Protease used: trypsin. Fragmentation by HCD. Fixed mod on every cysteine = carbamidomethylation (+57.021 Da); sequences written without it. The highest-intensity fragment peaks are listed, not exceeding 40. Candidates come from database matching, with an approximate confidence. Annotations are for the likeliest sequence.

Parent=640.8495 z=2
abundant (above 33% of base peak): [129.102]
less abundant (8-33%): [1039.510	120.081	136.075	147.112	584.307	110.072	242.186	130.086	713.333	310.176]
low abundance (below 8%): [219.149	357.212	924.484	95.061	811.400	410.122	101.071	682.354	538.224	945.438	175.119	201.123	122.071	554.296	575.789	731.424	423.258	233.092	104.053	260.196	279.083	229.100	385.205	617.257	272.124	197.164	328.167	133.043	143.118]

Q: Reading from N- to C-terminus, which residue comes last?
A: It is lysine (K).

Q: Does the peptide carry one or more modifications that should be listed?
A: No modifications to list.

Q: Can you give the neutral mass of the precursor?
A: Neutral mass: 1279.684 Da; formula: (m/z − 1.00728) × 2.

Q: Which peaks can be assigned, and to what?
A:
101.071	immonium Q
104.053	immonium M
129.102	y1-H2O
130.086	y1-NH3
136.075	immonium Y
147.112	y1
242.186	b2
310.176	y2
357.212	b3
423.258	y3
554.296	y4
575.789	y9-NH3^2+
584.307	y9^2+
682.354	y5
811.400	y6
924.484	y7
1039.510	y8

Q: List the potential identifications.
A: LKDLEQMLYK
Confidence: confident

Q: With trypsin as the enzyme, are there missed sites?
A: 1 altogether: after K2.

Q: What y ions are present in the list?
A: y1, y2, y3, y4, y5, y6, y7, y8 and y9.